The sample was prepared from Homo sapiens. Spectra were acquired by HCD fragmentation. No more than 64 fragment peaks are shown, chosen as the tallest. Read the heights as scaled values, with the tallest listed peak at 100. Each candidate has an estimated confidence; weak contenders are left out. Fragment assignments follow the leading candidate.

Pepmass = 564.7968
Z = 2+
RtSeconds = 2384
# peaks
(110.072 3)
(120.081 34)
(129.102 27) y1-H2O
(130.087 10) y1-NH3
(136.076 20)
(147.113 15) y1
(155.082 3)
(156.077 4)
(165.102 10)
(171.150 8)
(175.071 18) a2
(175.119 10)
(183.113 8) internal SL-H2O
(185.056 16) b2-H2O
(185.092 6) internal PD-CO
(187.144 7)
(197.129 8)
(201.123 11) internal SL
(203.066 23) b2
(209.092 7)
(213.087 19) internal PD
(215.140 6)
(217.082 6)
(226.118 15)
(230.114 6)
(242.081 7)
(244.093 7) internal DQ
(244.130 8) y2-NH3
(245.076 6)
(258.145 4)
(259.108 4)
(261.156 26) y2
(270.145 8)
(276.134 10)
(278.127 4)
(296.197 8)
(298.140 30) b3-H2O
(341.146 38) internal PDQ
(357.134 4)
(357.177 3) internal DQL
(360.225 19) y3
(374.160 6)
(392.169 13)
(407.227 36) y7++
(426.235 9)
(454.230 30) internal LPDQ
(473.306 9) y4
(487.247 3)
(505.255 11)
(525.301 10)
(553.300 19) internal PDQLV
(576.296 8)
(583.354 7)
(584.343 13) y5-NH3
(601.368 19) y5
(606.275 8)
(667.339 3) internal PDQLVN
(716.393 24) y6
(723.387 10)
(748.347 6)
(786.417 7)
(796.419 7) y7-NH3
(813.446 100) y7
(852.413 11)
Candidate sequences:
#1 DSLPDQLVNK	99%
Modifications: none; Calculated mass: 1127.5823 Da; Mass error: -2.8 ppm; Intensity explained: 64%; Bonds covered: 8 of 9; Stretches of unproven order: D1-S2